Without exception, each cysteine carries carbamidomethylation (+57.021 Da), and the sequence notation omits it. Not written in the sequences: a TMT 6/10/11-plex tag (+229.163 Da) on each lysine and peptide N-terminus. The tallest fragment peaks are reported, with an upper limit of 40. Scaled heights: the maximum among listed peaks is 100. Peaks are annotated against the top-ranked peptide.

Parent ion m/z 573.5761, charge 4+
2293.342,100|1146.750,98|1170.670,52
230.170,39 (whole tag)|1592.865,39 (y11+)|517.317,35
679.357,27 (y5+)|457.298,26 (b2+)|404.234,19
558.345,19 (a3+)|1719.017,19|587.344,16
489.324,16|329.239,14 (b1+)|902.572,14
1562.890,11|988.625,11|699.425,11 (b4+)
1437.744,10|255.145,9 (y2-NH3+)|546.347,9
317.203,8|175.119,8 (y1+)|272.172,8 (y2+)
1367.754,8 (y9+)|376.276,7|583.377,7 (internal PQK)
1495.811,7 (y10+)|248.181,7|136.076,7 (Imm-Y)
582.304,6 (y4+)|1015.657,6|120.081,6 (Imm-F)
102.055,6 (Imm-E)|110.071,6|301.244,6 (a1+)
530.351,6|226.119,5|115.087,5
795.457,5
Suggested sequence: VQEIPQKETTPFYPR [0.99]
Mods: only the fixed ones; Elemental formula: C100[13C]8H169N23[15N]2O29; Monoisotopic mass: 2290.2727 Da; Precursor mass error: +1.1 ppm; Intensity explained: 35%; Cleavages seen: 9 of 14; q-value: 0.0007; Protein: GDP-mannose 4,6 dehydratase (GMDS, O60547); Observed mass: 2290.275 Da

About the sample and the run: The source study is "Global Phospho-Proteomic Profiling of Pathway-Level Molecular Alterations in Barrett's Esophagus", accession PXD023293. Organism of origin: Homo sapiens. The sample: material: esophageal biopsy; multiplexed: Barrett's esophagus, paired adjacent normal and non-Barrett's control biopsies. The proteins had been digested by trypsin. Acquisition was done on Q Exactive HF-X. Fragments with a clear isotope pattern were recalculated as singly charged ions.